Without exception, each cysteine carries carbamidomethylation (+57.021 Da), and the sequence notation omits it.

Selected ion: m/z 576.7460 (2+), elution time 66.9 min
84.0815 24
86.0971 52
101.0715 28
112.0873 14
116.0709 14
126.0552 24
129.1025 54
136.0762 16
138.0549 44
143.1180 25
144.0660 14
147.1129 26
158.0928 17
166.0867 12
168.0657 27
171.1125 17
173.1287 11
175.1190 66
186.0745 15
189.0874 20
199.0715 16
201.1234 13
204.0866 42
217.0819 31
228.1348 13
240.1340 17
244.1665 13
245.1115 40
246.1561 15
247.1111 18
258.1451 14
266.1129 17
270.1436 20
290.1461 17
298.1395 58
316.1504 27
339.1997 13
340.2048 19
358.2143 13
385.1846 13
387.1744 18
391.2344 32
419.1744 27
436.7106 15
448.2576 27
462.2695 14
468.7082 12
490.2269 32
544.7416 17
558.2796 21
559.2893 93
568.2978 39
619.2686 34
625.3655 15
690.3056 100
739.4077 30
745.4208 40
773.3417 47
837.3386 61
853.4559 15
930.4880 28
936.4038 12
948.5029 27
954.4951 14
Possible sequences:
1. DTVM[Oxidation]AEAEDR [99%]
PTMs: oxidation on M4; Chemical formula: C44H73N13O21S; Calculated mass: 1151.4765 Da; Precursor error: +0.8 ppm; Explained intensity: 36%; Bond coverage: 7 of 9; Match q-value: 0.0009; Order taken from the database: D1-T2, A7-E8
Peaks accounted for:
175.1190,y1
290.1461,y2
490.2269,y4
619.2686,y5
690.3056,y6
837.3386,y7
419.1744,y7^2
936.4038,y8
468.7082,y8^2
217.0819,b2
316.1504,b3
158.0928,y1-17
773.3417,y7-64
387.1744,y7-64^2
436.7106,y8-64^2
199.0715,b2-18
298.1395,b3-18
189.0874,a2
112.0873,R-17 immonium

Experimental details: The digestion used trypsin. Tandem mass spectra were obtained on Q Exactive by means of HCD fragmentation.